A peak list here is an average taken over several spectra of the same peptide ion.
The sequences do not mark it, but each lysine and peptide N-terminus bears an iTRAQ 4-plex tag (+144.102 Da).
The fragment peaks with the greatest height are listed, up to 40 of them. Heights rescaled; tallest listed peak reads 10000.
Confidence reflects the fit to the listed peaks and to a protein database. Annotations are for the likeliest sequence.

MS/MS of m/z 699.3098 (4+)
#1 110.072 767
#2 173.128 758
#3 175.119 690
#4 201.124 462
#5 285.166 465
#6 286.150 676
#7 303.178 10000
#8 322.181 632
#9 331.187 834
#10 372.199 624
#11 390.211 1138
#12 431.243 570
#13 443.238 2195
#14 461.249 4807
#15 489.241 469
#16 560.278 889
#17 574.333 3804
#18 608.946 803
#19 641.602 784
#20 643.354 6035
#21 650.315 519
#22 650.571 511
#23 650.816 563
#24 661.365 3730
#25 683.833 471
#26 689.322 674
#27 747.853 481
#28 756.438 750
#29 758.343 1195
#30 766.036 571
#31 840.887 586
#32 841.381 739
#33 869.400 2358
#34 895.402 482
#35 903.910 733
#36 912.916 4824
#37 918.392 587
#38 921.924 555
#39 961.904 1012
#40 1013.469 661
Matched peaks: 175.119 -> y1; 489.241 -> y4; 560.278 -> y5; 689.322 -> y6; 303.178 -> b2; 390.211 -> b3; 461.249 -> b4; 574.333 -> b5; 661.365 -> b6; 286.150 -> y2-NH3; 758.343 -> y7-H3PO4; 895.402 -> y8-H3PO4; 918.392 -> y15-H3PO4++; 961.904 -> y16-H3PO4++; 285.166 -> b2-H2O; 372.199 -> b3-H2O; 443.238 -> b4-H2O; 643.354 -> b6-H2O; 756.438 -> b7-H2O; 173.128 -> internal LS-CO; 201.124 -> internal LS; 110.072 -> immonium H
Match: SASALSISGGEEKS[Phospho]EHS[Phospho]EAADQR (fairly confident); alternatively SASALSIS[Phospho]GGEEKSEHS[Phospho]EAADQR (doubtful)
PTMs: phosphorylation on S14 and phosphorylation on S17
Chemical formula: C101[13C]6H178N32[15N]2O49P2
Share of listed intensity explained: 71%

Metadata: The sample material stems from Mus musculus. Fragmentation | HCD.